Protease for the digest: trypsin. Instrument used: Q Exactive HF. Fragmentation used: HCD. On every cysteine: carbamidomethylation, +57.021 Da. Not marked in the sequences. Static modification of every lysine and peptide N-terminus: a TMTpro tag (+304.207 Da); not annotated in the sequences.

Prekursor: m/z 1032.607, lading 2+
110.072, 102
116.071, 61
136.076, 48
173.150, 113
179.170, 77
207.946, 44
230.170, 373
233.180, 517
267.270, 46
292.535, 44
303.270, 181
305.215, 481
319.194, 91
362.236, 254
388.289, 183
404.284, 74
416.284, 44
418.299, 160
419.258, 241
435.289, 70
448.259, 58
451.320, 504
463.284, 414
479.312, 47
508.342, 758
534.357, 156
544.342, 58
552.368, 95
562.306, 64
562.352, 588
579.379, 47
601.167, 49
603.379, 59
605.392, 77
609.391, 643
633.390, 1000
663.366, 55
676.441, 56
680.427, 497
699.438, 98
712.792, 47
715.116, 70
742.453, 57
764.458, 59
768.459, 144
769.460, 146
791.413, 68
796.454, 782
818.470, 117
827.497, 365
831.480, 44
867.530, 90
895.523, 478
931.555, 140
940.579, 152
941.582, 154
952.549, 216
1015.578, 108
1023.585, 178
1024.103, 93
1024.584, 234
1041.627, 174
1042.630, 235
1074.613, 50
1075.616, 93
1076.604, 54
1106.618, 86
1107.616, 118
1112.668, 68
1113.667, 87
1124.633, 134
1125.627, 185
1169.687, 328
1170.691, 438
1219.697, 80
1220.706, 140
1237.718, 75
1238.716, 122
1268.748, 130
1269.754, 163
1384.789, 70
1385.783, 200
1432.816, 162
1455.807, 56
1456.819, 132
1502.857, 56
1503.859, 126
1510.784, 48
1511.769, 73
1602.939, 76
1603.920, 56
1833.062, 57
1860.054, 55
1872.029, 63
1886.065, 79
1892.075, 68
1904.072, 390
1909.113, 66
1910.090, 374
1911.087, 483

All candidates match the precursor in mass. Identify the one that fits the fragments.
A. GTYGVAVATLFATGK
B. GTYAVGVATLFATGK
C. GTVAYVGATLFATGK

(C)
Matched b and y ions stand at 16 for A, 18 for B and 23 for C.

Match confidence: confident, 99%
Assignments:
* 451.320 = y1
* 508.342 = y2
* 609.391 = y3
* 680.427 = y4
* 827.497 = y5
* 940.579 = y6
* 1041.627 = y7
* 1112.668 = y8
* 1169.687 = y9
* 1268.748 = y10
* 1502.857 = y12
* 362.236 = b1
* 463.284 = b2
* 562.352 = b3
* 633.390 = b4
* 796.454 = b5
* 895.523 = b6
* 952.549 = b7
* 1023.585 = b8
* 1124.633 = b9
* 1237.718 = b10
* 1384.789 = b11
* 1455.807 = b12
* 544.342 = b3-H2O
* 1106.618 = b9-H2O
* 1219.697 = b10-H2O
* 435.289 = a2
* 534.357 = a3
* 605.392 = a4
* 768.459 = a5
* 867.530 = a6
* 136.076 = immonium Y
* 305.215 = intact tag
* 941.582 = y6 isotope
* 1107.616 = b9-H2O isotope
* 1113.667 = y8 isotope
* 1125.627 = b9 isotope
* 1170.691 = y9 isotope
* 1269.754 = y10 isotope